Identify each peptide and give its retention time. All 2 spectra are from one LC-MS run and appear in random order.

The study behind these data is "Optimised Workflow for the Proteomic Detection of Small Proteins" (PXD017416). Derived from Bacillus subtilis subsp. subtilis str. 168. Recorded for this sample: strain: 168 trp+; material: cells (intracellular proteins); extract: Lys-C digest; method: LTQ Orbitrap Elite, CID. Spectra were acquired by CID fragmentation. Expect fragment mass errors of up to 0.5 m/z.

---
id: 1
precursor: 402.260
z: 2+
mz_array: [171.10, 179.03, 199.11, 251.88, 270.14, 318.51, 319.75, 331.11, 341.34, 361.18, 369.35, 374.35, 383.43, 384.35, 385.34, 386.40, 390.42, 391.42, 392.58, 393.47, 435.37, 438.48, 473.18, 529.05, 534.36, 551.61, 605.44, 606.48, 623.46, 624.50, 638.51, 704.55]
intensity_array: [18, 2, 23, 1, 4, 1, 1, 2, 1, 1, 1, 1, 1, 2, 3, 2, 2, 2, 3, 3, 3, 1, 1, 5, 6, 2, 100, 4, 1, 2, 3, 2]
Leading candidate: VVAVRIF - 99%
Peaks accounted for: 435.37 y3 | 534.36 y4 | 605.44 y5 | 199.11 b2 | 270.14 b3 | 369.35 b4 | 638.51 b6 | 171.10 a2 | 606.48 y5+i
Eluted at 36.2 min

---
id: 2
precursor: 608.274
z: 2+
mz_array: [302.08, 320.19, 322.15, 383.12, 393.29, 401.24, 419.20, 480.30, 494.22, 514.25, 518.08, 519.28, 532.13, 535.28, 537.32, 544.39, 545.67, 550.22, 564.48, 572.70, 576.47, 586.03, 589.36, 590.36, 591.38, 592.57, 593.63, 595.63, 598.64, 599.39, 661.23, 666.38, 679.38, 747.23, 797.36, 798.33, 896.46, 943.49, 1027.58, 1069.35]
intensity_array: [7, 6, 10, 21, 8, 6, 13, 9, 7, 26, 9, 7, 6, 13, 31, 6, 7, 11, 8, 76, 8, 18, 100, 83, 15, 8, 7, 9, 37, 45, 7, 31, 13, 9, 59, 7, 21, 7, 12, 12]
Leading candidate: STMVMEGSM(+15.99)VK - 99%
Peaks accounted for: 393.29 y3 | 480.30 y4 | 537.32 y5 | 666.38 y6 | 797.36 y7 | 896.46 y8 | 1027.58 y9 | 514.25 y9^2 | 320.19 b3 | 419.20 b4 | 550.22 b5 | 679.38 b6 | 1069.35 b10 | 302.08 b3-H2O | 401.24 b4-H2O | 532.13 b5-H2O | 661.23 b6-H2O | 599.39 precursor-H2O^2 | 798.33 y7+i
Eluted at 18.6 min